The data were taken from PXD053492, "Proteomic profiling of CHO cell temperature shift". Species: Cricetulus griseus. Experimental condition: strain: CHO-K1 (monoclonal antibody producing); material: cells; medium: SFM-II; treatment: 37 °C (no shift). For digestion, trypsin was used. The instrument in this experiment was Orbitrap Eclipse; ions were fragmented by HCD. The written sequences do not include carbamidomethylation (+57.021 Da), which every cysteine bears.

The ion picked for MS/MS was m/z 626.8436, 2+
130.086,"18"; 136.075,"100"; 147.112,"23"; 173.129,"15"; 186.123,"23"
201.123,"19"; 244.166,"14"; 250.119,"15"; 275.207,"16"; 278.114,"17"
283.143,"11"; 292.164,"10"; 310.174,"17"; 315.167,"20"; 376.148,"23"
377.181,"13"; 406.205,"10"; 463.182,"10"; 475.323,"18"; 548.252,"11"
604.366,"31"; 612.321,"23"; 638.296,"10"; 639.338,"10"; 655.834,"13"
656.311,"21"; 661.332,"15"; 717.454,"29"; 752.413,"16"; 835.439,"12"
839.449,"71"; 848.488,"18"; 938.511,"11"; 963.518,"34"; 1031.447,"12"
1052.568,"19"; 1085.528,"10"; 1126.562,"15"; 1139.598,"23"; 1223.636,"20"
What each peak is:
mz,ion
147.11,y1 +K
310.17,y2 +Y
639.34,y5 +DTI
752.41,y6 +L
839.45,y7 +S
938.51,y8 +V
1052.57,y9 +N
1139.60,y10 +S
201.12,b2 +LS
315.17,b3 +N
130.09,y1-NH3
173.13,a2
136.08,Y immonium
Top hit: LSNVSLDTIYK
Confidence in the match: 0.99
Not ruled out: nothing close
PTMs: none; Formula: C56H93N13O19; Calculated mass: 1251.6711 Da; Precursor mass error: +1.3 ppm; Measured neutral mass: 1251.673 Da; Residues whose order the peaks leave open: D7-I9
Probably co-isolated: YKNYSPYDMLESIKK, 3+, precursor 626.98. Ions: y2 275.21, b2 292.16, b3 406.21, y4 475.32, y5 604.37, y6 717.45, y7 848.49, y8 963.52, b8 1031.45, y10 1223.64